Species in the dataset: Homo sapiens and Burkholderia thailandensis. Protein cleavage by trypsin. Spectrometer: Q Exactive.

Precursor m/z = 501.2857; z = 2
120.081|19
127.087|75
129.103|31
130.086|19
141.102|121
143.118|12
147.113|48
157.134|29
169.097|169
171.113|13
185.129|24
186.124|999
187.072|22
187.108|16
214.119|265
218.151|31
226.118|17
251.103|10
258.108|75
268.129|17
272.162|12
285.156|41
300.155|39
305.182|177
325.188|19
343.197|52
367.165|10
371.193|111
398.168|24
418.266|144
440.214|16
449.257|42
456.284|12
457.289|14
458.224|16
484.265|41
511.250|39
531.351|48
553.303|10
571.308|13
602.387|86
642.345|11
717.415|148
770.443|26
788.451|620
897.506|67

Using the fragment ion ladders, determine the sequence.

For precursor m/z 501.2857 and charge 2+: neutral mass 1000.557 Da.

y series, read from the C-terminus, starting from water plus a proton (19.018):
y1 147.113: +128.095 = K
y2 218.151: +71.038 = A
y3 305.182: +87.031 = S
y4 418.266: +113.084 = L/I
y5 531.351: +113.085 = L/I
y6 602.387: +71.036 = A
y7 717.415: +115.028 = D
y8 788.451: +71.036 = A
Whole peptide (MH+) minus the last y ion: 213.11 = a gap that may be G + R, or N + V (this step gives no order)

b ions read from the N-terminal end; the starting point is a proton (1.007):
b2 214.119: +213.112 = a gap that may be G + R, or N + V (this step gives no order)
b3 285.156: +71.037 = A

That gives <gap 213.112>ADALLSAK; these steps do not settle the rest. Mass does not tell L from I, so L stands for either.

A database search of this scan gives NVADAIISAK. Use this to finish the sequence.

213.112 Da is NV, whose residues add up to 213.111.
Its calculated mass is 1000.555 Da, and the precursor gives 1000.557.

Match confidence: very high
Assigned peaks: y1 at 147.11 | y2 at 218.15 | y3 at 305.18 | y4 at 418.27 | y5 at 531.35 | y6 at 602.39 | y7 at 717.42 | y8 at 788.45 | b2 at 214.12 | b3 at 285.16 | y1-H2O at 129.10 | y1-NH3 at 130.09 | y8-H2O at 770.44 | b3-NH3 at 268.13 | a2 at 186.12 | internal VA-CO at 143.12 | internal AI-CO at 157.13 | internal VA at 171.11 | internal AI at 185.13 | internal AD at 187.07 | internal ADA at 258.11 | internal ISA at 272.16 | internal DAI at 300.16 | internal ADAI at 371.19